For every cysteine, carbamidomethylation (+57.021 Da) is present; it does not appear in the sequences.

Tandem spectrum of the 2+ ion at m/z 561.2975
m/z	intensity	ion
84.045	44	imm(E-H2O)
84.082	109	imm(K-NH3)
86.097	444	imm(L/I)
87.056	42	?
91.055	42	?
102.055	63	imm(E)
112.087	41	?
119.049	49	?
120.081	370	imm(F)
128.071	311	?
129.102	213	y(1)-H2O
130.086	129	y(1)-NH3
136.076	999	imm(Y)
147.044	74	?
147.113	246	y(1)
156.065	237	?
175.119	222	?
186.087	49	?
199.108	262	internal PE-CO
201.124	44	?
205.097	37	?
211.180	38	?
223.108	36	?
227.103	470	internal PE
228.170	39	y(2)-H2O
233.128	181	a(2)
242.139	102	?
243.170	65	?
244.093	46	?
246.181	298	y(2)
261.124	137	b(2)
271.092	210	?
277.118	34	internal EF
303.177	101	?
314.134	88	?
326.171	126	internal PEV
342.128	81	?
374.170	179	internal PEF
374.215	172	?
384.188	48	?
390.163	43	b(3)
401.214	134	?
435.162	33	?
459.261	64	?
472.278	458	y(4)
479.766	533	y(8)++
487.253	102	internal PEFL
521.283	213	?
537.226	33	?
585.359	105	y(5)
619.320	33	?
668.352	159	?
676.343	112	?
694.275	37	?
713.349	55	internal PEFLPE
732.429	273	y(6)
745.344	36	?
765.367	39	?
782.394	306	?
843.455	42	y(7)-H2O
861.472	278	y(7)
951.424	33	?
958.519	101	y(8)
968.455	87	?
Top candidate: YPEFLPEVK (secure, 99%)
Elemental formula: C55H80N10O15
Calculated monoisotopic mass: 1120.5805 Da
Organism: Myxococcus xanthus
Order not shown by the fragments: P6-E7

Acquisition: The sample under study is from Myxococcus xanthus DK 1622. The sample: strain: DK1622 derivative. Digestion protease: trypsin. For these measurements the instrument was Q Exactive.